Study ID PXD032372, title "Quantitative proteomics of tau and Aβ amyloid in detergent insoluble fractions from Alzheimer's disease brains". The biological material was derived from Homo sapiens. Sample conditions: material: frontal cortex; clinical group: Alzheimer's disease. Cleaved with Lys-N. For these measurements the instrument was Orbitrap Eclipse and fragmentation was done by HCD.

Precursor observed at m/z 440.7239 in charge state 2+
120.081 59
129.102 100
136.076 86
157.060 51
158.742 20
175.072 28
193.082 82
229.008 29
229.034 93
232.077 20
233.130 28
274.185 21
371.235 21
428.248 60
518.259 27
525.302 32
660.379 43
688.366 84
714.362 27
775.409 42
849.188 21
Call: KELGPYSS
Conf.: almost certain
Formula: C39H61N9O14 | Precursor mass error: -0.6 ppm | Explained intensity: 45% | Bonds covered: 5 of 7 | Stretches of unproven order: K1-L3
Identified fragments: 136.076 (immonium Y); 175.072 (y2-H2O); 193.082 (y2); 371.235 (b3); 428.248 (b4); 525.302 (b5); 688.366 (b6); 775.409 (b7)